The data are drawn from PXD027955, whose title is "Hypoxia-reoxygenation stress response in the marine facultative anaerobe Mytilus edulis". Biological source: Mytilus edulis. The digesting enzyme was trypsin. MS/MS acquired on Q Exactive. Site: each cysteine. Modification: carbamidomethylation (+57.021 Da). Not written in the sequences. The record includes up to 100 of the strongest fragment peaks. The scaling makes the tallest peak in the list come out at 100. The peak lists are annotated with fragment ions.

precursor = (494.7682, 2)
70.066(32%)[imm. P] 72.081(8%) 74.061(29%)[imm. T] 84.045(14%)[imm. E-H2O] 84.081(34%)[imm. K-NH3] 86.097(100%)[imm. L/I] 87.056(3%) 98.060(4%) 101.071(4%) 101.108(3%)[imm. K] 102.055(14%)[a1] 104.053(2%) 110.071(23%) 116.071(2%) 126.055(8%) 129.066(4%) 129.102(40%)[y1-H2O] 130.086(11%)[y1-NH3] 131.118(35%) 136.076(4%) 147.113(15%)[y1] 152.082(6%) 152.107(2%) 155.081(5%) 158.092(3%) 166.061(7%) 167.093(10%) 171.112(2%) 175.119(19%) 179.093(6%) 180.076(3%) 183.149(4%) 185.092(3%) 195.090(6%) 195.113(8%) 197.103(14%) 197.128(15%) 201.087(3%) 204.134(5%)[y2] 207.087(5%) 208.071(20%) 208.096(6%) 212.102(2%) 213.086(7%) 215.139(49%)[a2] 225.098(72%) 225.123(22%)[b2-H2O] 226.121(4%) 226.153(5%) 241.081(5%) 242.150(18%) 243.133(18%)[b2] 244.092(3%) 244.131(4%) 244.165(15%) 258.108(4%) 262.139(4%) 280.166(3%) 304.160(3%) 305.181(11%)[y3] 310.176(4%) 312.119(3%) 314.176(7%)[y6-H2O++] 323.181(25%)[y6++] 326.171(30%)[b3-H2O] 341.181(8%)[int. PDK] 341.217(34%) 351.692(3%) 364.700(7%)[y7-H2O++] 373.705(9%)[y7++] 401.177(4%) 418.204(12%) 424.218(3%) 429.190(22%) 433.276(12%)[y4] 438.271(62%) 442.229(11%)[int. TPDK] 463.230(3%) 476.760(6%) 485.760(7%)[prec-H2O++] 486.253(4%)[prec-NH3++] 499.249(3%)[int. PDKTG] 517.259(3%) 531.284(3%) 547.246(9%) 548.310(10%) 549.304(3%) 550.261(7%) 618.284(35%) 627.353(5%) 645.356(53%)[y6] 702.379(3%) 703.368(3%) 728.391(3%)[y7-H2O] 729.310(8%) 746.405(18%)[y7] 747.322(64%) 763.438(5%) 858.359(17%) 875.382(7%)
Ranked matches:
1. ELTPDKTGK | 99%
Mods: none
Mass error: -1.8 ppm
Source protein: LIM zinc-binding domain-containing protein (MEDL_68102, A0A8S3VFX6)